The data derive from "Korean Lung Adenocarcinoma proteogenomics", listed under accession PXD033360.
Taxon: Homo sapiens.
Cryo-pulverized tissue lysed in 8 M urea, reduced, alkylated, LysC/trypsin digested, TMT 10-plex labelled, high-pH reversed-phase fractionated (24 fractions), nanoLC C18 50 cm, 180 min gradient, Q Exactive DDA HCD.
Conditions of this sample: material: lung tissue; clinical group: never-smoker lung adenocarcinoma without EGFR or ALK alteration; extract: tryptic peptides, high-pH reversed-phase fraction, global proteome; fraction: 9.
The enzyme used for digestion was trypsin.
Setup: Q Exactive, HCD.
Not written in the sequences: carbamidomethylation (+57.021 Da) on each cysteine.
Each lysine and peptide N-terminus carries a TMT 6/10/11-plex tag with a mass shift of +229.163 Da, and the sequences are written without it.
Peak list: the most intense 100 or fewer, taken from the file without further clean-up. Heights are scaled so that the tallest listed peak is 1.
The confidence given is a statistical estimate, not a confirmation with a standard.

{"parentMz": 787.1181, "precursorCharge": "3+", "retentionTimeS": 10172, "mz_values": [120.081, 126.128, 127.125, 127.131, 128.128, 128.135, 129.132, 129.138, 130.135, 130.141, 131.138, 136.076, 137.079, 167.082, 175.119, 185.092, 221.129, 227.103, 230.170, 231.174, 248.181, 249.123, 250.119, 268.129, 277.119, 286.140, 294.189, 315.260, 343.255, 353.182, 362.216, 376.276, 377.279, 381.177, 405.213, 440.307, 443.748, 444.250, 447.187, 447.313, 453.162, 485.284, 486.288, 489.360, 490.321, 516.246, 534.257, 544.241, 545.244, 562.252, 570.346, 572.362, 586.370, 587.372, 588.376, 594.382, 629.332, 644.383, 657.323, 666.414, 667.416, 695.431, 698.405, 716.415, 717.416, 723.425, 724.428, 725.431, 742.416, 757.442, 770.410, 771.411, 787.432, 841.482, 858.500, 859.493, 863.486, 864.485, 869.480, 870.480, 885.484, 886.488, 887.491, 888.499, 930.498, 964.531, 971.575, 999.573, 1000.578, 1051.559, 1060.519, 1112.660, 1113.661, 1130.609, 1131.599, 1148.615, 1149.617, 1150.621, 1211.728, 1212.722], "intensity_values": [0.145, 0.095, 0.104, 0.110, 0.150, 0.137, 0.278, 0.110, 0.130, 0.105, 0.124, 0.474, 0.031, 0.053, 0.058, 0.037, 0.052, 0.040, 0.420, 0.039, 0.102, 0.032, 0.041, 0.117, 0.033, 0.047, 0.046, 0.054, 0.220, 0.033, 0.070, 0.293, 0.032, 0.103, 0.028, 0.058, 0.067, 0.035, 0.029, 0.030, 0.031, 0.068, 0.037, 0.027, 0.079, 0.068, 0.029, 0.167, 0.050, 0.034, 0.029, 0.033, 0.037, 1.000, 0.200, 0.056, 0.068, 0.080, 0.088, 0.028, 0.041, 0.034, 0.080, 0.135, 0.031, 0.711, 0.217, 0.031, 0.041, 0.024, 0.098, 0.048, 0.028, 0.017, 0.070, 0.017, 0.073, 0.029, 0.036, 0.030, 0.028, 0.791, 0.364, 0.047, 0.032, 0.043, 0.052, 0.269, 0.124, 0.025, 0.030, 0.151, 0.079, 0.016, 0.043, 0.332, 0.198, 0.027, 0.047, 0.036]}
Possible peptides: {"LPPGEYILVPSTFEPNK": 0.99}
Modified residues: only the fixed ones
Molecular formula: C106[13C]8H177N21[15N]2O30
Theoretical neutral mass: 2358.3241 Da
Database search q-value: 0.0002
From protein: Calpain-2 catalytic subunit (CAPN2, P17655)
Protein positions: 477-493
Taxon: Homo sapiens
Neutral mass: 2358.332 Da
Residues whose order the peaks leave open: P3-G4
Fragment ions: immonium F (120.08); tag reporter (126.13); tag reporter (127.13); tag reporter (127.13); tag reporter (128.13); tag reporter (128.14); tag reporter (129.13); tag reporter (129.14); tag reporter (130.14); tag reporter (130.14); tag reporter (131.14); immonium Y (136.08); immonium Y+i (137.08); internal-PS-H2O (167.08); internal-PS (185.09); internal-TF-CO (221.13); internal-EP (227.10); cleaved tag (230.17); cleaved tag+i (231.17); internal-TF (249.12); internal-PST-H2O (268.13); internal-FE (277.12); internal-PST (286.14); y3^2 (294.19); a1 (315.26); b1 (343.26); y1 (376.28); y1+i (377.28); internal-PPGE (381.18); b2 (440.31); internal-PGEY (447.19); y2 (490.32); internal-PPGEY (544.24); internal-PPGEY+i (545.24); internal-PSTFE (562.25); y3-NH3 (570.35); y3 (587.37); y3+i (588.38); b4 (594.38); internal-PPGEYI (657.32); a5 (695.43); y4-H2O (698.41); y4 (716.42); y4+i (717.42); b5 (723.43); b5+i (724.43); b5+2i (725.43); y5 (863.49); y5+i (864.49); b6 (886.49); b6+i (887.49); b6+2i (888.50); y6 (964.53); a7 (971.58); b7 (999.57); b7+i (1000.58); y7 (1051.56); b8 (1112.66); b8+i (1113.66); y8-H2O (1130.61); y8-NH3 (1131.60); y8 (1148.62); y8+i (1149.62); y8+2i (1150.62); b9 (1211.73); b9+i (1212.72)